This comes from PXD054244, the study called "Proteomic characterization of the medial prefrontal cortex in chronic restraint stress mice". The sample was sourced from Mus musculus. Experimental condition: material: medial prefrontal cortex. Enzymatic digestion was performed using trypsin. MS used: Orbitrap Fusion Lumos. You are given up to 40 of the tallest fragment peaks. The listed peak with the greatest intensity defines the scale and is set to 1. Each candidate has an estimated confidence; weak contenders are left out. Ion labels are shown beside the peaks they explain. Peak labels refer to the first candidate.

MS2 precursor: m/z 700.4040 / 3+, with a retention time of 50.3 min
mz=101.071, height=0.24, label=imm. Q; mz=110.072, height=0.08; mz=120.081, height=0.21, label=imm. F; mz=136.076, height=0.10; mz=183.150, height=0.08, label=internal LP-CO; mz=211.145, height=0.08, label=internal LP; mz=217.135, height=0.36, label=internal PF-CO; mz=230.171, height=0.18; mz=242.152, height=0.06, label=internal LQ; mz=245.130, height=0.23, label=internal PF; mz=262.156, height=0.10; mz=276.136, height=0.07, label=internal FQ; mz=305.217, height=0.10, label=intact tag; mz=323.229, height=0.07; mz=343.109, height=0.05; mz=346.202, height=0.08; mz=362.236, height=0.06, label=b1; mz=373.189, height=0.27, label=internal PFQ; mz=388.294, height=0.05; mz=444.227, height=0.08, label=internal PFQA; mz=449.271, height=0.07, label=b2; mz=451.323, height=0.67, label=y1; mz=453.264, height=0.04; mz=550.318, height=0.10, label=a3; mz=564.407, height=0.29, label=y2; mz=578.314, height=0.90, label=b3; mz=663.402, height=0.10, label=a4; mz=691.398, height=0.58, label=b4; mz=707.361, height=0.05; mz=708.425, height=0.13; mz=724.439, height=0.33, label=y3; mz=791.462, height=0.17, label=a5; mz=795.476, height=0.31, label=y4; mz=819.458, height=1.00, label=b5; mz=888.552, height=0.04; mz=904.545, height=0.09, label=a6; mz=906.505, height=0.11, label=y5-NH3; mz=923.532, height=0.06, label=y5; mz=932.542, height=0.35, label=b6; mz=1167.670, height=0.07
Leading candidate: (tmtpro)-GSELQLPFQAC(cam)LK(tmtpro)
Reliability: 99%
Elemental formula: C82[13C]14H157N19[15N]4O26S; Bonds covered: 11 of 12; Species: Mus musculus; Observed mass: 2098.190 Da